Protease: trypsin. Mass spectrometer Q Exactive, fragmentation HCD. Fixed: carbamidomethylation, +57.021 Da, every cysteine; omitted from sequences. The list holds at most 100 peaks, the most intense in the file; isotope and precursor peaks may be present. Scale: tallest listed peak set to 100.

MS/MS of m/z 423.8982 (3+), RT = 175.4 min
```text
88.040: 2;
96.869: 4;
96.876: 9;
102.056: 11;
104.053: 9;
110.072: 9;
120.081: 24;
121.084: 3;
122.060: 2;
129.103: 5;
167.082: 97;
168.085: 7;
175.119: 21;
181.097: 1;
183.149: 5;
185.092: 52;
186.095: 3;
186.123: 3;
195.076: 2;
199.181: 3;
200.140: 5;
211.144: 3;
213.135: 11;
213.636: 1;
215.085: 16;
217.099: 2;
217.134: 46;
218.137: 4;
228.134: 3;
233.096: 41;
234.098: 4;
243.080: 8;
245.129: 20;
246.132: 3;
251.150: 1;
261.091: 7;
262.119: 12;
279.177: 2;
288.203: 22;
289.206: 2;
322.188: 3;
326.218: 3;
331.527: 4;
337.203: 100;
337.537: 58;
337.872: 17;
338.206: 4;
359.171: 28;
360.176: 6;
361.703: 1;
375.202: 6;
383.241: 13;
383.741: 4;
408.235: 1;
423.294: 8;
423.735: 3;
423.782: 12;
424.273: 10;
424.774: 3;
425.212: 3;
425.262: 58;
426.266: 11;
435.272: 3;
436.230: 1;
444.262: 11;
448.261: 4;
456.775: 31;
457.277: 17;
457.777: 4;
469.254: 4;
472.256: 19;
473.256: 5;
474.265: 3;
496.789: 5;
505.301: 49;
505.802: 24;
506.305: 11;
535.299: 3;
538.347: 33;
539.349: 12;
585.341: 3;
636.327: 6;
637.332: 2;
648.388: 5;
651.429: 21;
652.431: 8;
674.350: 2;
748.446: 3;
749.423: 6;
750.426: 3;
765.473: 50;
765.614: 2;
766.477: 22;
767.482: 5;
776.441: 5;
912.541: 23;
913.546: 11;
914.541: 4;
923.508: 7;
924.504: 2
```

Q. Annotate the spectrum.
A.
175.12 y_1
288.20 y_2
213.14 y_3++
538.35 y_4
651.43 y_5
326.22 y_5++
765.47 y_6
383.24 y_6++
912.54 y_7
456.78 y_7++
505.30 y_8++
337.20 y_8+++
261.09 b_2
408.24 y_3-NH3
748.45 y_6-NH3
448.26 y_7-NH3++
496.79 y_8-NH3++
243.08 b_2-H2O
102.06 a_1
233.10 a_2
200.14 internal NL-CO
217.13 internal PF-CO
228.13 internal NL
245.13 internal PF
251.15 internal IH
262.12 internal FN
359.17 internal PFN
375.20 internal FNL
472.26 internal PFNL
585.34 internal PFNLI
104.05 immonium M
110.07 immonium H
120.08 immonium F
121.08 immonium F isotope
213.64 y_3++ isotope
218.14 internal PF-CO isotope
234.10 a_2 isotope
246.13 internal PF isotope
289.21 y_2 isotope
337.54 y_8+++ isotope
337.87 y_8+++ 2nd isotope
338.21 y_8+++ 3rd isotope
360.18 internal PFN isotope
383.74 y_6++ isotope
457.28 y_7++ isotope
457.78 y_7++ 2nd isotope
473.26 internal PFNL isotope
505.80 y_8++ isotope
506.31 y_8++ 2nd isotope
539.35 y_4 isotope
652.43 y_5 isotope
766.48 y_6 isotope
767.48 y_6 2nd isotope
913.55 y_7 isotope
914.54 y_7 2nd isotope

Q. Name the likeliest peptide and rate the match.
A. EMPFNLIHLR (99%)